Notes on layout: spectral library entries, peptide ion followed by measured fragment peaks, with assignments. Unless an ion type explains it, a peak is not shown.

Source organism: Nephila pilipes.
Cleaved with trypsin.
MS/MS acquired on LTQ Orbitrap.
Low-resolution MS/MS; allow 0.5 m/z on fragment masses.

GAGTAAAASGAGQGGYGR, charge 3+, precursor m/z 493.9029
232.28 95 y2+
319.25 88 y6++
340.19 80 b5-H2O+
347.65 151 y7++
358.02 81 b5+ or b10++
383.37 64 y8++
384.75 56 b11-H2O++
393.66 102 b11++
395.24 109 y3+
411.44 322 y9++ or b6-H2O+
413.49 80 b12-H2O++
429.17 185 b6+
452.40 303 y4+
455.30 999 y10++
500.24 121 b7+
505.76 154 b14-H2O++
509.30 964 y5+
526.27 125 y12++
543.36 271 b15++ or a8+
561.66 212 y13++
571.22 434 b8+
588.24 67 y14-H2O++
597.36 122 y14++
637.41 109 y6+
658.36 142 b9+
676.45 159 y16++ or y7-H2O+
694.40 235 y7+
786.33 210 b11+
843.39 85 b12+
How sure: confident